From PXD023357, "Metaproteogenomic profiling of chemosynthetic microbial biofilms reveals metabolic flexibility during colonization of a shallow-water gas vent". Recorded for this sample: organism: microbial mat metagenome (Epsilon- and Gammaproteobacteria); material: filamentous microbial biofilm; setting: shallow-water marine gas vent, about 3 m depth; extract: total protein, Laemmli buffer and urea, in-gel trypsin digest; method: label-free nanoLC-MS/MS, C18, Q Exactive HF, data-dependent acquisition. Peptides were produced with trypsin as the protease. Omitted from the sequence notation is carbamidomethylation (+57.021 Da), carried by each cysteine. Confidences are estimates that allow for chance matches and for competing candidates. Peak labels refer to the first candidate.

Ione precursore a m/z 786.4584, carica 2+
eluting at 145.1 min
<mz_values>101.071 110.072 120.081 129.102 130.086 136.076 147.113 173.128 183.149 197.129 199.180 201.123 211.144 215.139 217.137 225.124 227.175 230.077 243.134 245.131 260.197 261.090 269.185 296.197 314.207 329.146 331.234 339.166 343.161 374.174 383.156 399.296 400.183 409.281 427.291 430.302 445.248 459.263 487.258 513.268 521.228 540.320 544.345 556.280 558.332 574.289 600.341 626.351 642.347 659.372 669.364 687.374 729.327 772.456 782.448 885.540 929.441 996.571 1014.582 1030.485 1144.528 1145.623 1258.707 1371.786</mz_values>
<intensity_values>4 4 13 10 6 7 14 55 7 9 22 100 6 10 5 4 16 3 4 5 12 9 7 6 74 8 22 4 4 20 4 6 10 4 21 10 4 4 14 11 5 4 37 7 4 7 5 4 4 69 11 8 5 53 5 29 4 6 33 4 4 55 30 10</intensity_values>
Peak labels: y1+ 147.113 | y2+ 260.197 | y3+ 331.234 | y4+ 430.302 | y5+ 544.345 | y6+ 659.372 | y7+ 772.456 | y8+ 885.540 | y9+ 1014.582 | y10+ 1145.623 | y11+ 1258.707 | y12+ 1371.786 | b2+ 201.123 | b3+ 314.207 | b4+ 427.291 | b5+ 558.332 | b6+ 687.374 | y1-H2O+ 129.102 | y1-NH3+ 130.086 | y6-NH3+ 642.347 | y9-H2O+ 996.571 | b3-H2O+ 296.197 | b4-H2O+ 409.281 | b5-H2O+ 540.320 | b6-H2O+ 669.364 | b7-H2O+ 782.448 | a2+ 173.128 | a4+ 399.296 | internal-II-CO 199.180 | internal-EL-CO 215.139 | internal-IM-CO 217.137 | internal-EL-H2O 225.124 | internal-II 227.175 | internal-N[Deamidated]N 230.077 | internal-EL 243.134 | internal-IM 245.131 | internal-ME 261.090 | internal-N[Deamidated]NV 329.146 | internal-IN[Deamidated]N 343.161 | internal-IME 374.174 | internal-N[Deamidated]NVA 400.183 | internal-IIME 487.258
Sequence: TVIIMELIN[Deamidated]NVALK, highly likely, 95%
PTMs: deamidation on N9 | Formula: C71H126N16O21S | Error: +1.2 ppm | Matched intensity: 87% | Backbone bonds with an ion: 12 of 13 | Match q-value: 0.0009 | Observed mass: 1570.902 Da